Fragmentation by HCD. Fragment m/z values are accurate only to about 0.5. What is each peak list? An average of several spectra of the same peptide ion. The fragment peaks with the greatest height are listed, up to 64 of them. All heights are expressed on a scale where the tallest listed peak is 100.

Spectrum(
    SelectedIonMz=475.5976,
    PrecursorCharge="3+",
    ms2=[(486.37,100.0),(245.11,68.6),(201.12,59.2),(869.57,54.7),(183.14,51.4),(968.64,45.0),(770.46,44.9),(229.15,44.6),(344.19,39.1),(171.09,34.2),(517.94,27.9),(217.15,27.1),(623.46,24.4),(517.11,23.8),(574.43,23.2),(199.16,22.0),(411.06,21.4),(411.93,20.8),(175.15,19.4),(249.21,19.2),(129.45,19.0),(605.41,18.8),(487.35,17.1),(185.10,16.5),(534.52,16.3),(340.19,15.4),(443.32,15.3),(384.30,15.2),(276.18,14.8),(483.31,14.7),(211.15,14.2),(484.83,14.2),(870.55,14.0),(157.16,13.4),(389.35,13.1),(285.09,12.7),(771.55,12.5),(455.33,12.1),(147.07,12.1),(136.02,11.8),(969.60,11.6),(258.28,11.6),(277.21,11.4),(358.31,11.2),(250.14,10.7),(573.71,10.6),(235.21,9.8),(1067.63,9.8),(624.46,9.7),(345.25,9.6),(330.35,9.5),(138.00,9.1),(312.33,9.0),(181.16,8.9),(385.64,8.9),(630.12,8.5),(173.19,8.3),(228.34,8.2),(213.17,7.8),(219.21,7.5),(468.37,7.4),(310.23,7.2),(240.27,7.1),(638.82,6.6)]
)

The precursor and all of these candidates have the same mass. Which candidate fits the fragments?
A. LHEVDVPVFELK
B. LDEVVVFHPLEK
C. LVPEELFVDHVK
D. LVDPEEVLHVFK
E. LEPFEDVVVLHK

B, LDEVVVFHPLEK. b and y ion matches: 3 for A, 15 for B, 4 for C, 3 for D and 4 for E.

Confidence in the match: 99%
Fragment annotation: 147.07 is y1; 201.12 is a2; 211.15 is b2-H2O; 229.15 is b2; 276.18 is y2; 312.33 is y5++; 340.19 is b3-H2O; 358.31 is b3; 385.64 is y6++; 389.35 is y3; 468.37 is y4-H2O; 484.83 is y8++; 486.37 is y4; 487.35 is y4 13C; 534.52 is y9++; 605.41 is y5-H2O; 623.46 is y5; 624.46 is y5 13C; 770.46 is y6; 771.55 is y6 13C; 869.57 is y7; 870.55 is y7 13C; 968.64 is y8; 969.60 is y8 13C; 1067.63 is y9